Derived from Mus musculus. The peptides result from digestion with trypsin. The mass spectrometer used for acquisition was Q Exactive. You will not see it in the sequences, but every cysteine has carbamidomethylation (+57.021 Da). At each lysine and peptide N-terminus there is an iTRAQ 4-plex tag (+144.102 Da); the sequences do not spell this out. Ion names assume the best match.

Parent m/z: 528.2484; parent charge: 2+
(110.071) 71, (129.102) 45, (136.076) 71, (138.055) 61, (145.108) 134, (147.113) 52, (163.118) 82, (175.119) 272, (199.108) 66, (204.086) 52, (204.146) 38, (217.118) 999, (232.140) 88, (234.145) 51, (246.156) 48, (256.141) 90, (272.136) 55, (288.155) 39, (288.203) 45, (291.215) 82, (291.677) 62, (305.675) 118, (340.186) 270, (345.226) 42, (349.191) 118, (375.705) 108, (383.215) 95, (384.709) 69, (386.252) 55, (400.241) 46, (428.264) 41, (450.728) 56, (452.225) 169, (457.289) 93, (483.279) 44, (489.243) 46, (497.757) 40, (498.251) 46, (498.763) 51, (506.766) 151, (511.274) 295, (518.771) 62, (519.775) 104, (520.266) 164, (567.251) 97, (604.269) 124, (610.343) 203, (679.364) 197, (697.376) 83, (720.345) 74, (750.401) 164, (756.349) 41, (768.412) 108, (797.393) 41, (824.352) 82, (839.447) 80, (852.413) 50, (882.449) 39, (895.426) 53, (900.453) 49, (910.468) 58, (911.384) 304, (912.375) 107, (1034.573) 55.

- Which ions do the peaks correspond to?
  175.119 y1, 452.225 y3, 567.251 y4, 824.352 y7, 232.140 b1, 489.243 b4, 604.269 b5, 272.136 y2-17, 204.146 a1, 136.076 imm Y, 145.108 intact tag

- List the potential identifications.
  SAADDYNR
Confidence in the match: 0.99
Close rivals: -

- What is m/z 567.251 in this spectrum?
  m/z 567.251 is identified as y4, representing the last 4 residues (DYNR), charge 1+.

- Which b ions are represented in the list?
  b1, b4 and b5.